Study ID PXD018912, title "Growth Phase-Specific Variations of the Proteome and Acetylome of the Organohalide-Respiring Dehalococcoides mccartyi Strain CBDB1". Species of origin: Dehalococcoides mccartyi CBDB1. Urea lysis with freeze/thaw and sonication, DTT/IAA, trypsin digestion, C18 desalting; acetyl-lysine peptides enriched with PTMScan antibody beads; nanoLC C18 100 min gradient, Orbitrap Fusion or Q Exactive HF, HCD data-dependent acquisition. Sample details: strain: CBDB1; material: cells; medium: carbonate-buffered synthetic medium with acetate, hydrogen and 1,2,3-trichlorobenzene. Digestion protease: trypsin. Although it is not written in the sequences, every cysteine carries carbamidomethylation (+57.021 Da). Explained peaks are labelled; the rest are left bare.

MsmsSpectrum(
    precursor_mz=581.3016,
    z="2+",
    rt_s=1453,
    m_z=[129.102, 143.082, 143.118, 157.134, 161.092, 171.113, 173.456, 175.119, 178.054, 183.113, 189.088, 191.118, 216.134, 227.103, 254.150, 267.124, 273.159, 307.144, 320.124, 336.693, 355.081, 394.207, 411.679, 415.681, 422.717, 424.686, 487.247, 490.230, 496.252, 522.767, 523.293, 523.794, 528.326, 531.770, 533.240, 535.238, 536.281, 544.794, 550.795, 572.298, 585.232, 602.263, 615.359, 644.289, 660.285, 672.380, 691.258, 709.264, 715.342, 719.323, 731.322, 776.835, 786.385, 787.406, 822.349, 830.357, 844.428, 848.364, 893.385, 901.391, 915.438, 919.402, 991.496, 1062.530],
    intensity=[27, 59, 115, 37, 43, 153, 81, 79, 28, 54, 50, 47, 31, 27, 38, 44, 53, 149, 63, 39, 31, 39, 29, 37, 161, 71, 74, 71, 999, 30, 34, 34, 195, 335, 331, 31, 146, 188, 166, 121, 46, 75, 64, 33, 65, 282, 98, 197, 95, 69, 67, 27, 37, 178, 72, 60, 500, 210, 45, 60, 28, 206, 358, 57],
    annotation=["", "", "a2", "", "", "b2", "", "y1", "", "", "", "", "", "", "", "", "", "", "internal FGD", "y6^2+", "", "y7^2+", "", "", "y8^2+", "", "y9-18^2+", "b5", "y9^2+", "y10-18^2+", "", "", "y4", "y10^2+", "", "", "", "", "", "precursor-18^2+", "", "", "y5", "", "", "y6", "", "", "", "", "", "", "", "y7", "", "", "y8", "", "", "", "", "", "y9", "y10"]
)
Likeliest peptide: VAFGDGSPQKR
Certainty: secure
Molecular formula: C50H80N16O16; Calculated mass: 1160.5938 Da; Bonds covered: 8 of 10; From protein: Small ribosomal subunit protein uS12 (rpsL, Q3ZZM8); Protein positions: 35-45; Residues the ladder does not order: P8-K10